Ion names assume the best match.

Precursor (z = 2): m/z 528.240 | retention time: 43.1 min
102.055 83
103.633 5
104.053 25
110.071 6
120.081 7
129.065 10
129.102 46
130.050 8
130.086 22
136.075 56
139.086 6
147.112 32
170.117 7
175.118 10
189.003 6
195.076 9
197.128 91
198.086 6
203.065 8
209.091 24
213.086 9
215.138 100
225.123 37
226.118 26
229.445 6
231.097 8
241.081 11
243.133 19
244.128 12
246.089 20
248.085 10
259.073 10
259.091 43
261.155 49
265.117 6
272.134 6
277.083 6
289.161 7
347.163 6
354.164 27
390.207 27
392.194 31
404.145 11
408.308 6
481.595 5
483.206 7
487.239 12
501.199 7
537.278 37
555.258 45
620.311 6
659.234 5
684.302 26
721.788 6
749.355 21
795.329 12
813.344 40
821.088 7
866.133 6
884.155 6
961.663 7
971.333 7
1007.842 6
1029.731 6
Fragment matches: y1 +K at 147.112 | y2 +N at 261.155 | y3 +M at 392.194 | y4 +Y at 555.258 | y5 +E at 684.302 | y6 +E at 813.344 | b2 +EL at 243.133 | b6 at 795.329 | y1-H2O at 129.102 | y1-NH3 at 130.086 | y2-NH3 at 244.128 | b2-H2O at 225.123 | b3-H2O at 354.164 | b4-H2O at 483.206 | a1 at 102.055 | a2 at 215.138 | internal EE-CO at 231.097 | internal EE-H2O at 241.081 | internal MN at 246.089 | internal EE at 259.091 | immonium M at 104.053 | immonium Y at 136.075
Candidate: ELEEYMNK
Reliability: 99%
Formula: C45H70N10O17S
Calculated monoisotopic mass: 1054.4641 Da
Explained intensity: 61%
Cleavages seen: 6 of 7
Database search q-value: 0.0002
Protein's organism: Brugia malayi
Observed mass: 1054.465 Da
Residues whose order the peaks leave open: E1-L2

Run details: Taxonomy: Brugia malayi. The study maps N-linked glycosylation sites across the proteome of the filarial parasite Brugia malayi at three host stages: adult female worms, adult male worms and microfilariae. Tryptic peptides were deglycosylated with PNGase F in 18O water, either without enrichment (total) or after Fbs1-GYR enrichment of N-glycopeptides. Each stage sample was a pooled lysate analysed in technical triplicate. Conditions of this sample: material: whole worms; time: adult female; treatment: PNGase F deglycosylation in 18O water; extract: total tryptic peptides (no enrichment). Proteins were proteolysed with trypsin. Note that the data were acquired on Q Exactive with HCD fragmentation.